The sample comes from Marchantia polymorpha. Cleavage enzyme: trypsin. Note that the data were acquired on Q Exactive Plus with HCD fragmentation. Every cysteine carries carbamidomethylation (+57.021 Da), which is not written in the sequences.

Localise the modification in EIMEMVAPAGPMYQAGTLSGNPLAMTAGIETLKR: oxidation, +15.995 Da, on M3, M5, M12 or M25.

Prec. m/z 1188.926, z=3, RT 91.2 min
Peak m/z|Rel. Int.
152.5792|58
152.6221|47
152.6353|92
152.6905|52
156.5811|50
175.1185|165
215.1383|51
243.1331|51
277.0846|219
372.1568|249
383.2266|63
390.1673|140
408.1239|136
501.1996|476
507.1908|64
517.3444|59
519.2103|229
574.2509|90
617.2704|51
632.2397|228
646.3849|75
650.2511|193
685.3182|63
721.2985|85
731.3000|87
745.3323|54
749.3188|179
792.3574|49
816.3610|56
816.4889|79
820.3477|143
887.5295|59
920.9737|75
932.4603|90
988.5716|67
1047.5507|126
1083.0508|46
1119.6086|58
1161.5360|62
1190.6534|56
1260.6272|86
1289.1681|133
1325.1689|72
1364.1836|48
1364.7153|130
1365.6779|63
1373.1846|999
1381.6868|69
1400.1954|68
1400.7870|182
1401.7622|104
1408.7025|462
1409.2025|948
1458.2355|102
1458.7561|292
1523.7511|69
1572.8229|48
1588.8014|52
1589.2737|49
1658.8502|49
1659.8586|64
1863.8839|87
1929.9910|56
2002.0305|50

Take b3 at 390.1673, b4 at 519.2103 and y30^2 at 1523.7511: this evidence fits M3 and not M5. Supporting ion data: b4 at 519.2103, y27^2 at 1373.1846 and y28^2 at 1408.7025. Fit: M3, not M12. Fits M3, not M25: b4 at 519.2103, y27^2 at 1373.1846 and y28^2 at 1408.7025. The modification lies on M3, hence EIM(ox)EMVAPAGPMYQAGTLSGNPLAMTAGIETLKR.

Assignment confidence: 0.99
Fragment matches: y1 (175.1185) | a2 (215.1383) | b2 (243.1331) | internal M(ox)E (277.0846) | b3-H2O (372.1568) | b3 (390.1673) | internal M(ox)EM (408.1239) | b4-H2O (501.1996) | internal M(ox)EMV (507.1908) | y4 (517.3444) | b4 (519.2103) | internal PAGPMY (617.2704) | b5-H2O (632.2397) | y5 (646.3849) | b5 (650.2511) | b6-CH4SO (685.3182) | b6-H2O (731.3000) | b6 (749.3188) | a7 (792.3574) | y7 (816.4889) | b7 (820.3477) | y8 (887.5295) | y9 (988.5716) | y10 (1119.6086) | y11 (1190.6534) | y24^2 (1260.6272) | y25^2 (1289.1681) | y27-H2O^2 (1364.1836) | y27^2 (1373.1846) | y28-NH3^2 (1400.1954) | y13 (1400.7870) | y28^2 (1408.7025) | y28^2+i (1409.2025) | y29^2 (1458.2355) | y30^2 (1523.7511)